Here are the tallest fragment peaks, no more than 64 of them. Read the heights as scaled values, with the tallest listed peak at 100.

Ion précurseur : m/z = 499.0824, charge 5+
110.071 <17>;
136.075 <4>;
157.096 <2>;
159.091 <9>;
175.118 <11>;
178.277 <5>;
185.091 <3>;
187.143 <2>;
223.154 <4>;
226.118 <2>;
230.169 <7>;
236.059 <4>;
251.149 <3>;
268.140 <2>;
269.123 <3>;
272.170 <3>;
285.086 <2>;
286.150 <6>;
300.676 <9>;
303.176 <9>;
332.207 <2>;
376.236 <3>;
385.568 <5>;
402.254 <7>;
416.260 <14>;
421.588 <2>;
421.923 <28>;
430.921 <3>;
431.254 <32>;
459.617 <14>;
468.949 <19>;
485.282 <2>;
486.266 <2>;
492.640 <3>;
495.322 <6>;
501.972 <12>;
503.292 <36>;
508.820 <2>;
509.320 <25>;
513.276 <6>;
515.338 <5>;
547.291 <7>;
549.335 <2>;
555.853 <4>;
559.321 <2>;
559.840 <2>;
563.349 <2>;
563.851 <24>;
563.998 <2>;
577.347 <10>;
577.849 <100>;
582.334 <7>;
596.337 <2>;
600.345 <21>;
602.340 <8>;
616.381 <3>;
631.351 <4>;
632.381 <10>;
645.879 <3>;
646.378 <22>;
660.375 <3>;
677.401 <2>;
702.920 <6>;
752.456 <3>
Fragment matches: 175.118 -> y1, 303.176 -> y2, 416.260 -> y3, 503.292 -> y4, 600.345 -> y5, 300.676 -> y5(2+), 547.291 -> b3, 660.375 -> b4, 509.320 -> b5(2+), 577.849 -> b6(2+), 385.568 -> b6(3+), 646.378 -> b7(2+), 431.254 -> b7(3+), 702.920 -> b8(2+), 468.949 -> b8(3+), 752.456 -> b9(2+), 501.972 -> b9(3+), 563.998 -> b10(3+), 602.340 -> b11(3+), 631.351 -> b12(3+), 286.150 -> y2-17, 485.282 -> y4-18, 486.266 -> y4-17, 582.334 -> y5-18, 632.381 -> a4, 157.096 -> internal SP-28, 185.091 -> internal SP, 223.154 -> internal HI-28, 251.149 -> internal HI, 495.322 -> internal K(tmt)H, 110.071 -> imm. H, 159.091 -> imm. W, 230.169 -> cleaved tag
ID: (tmt)-STEIK(tmt)HHIVWDSPSLQR (99%)
Modifications: a TMT 6/10/11-plex tag on the N-terminus and a TMT 6/10/11-plex tag on K5
Calculated monoisotopic mass: 2490.3749 Da
Precursor mass error: +0.3 ppm
Intensity explained: 73%
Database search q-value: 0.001
Protein match: Complement C3 (C3, A0A8C0NYP3)
Precursor neutral mass: 2490.376 Da

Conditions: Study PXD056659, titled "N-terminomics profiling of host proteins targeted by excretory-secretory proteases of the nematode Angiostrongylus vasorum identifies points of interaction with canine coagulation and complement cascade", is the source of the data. Organisms in this study: Canis lupus familiaris and Angiostrongylus vasorum. enzyme=trypsin. The peptide ions were fragmented by HCD; the mass spectrometer was Orbitrap Fusion Lumos.